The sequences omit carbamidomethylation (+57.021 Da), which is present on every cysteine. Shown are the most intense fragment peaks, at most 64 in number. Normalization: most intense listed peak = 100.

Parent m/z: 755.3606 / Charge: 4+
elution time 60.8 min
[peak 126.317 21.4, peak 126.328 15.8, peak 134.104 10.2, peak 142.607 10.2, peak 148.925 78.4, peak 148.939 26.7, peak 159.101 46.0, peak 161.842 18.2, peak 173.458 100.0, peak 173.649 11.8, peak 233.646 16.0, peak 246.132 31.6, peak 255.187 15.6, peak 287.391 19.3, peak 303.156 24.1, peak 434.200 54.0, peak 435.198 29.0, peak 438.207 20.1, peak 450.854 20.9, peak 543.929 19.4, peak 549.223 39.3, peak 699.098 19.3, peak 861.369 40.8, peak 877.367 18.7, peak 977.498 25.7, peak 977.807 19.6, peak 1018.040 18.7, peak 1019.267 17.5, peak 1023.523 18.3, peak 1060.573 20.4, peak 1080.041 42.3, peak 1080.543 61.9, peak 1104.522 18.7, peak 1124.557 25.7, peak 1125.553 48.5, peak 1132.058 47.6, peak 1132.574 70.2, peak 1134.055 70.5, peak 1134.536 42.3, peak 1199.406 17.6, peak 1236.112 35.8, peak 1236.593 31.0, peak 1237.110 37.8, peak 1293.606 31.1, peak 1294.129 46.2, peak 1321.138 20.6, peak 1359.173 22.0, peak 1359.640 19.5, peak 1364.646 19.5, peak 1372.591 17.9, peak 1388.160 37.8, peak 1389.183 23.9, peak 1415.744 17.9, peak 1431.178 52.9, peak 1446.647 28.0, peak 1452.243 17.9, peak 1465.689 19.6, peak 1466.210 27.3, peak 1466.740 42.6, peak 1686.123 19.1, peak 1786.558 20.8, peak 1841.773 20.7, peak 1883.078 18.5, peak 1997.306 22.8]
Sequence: LYSSGSCTPPGLVGGSRDPPRQPSDMGSR
Reliability: highly likely
Mods: only the fixed ones; Formula: C124H200N40O44S2; Calculated mass: 3017.4084 Da; Cleavages seen: 7 of 28; Protein's organism: Mus musculus; Precursor neutral mass: 3017.413 Da; Order not shown by the fragments: L1-C7, T8-R21, Q22-S24
Annotated peaks:
159.101: z_1
246.132: z_2
303.156: z_3
434.200: z_4
549.223: z_5
861.369: z_8
1080.041: c_21(2+)
1080.543: c_21(2+)+i
1124.557: z_22(2+)
1236.112: c_24(2+)
1236.593: c_12-H
1431.178: c_28(2+)

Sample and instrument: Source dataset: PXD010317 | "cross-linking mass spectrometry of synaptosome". Biological source: Mus musculus. Sample conditions: run type: fraction series; strain: C57BL/6; material: cerebellum; extract: synaptosome fraction; treatment: DSSO cross-linking; fraction: SCX fraction 17. The peptides result from digestion with trypsin. Setup: LTQ Orbitrap Elite, ETD.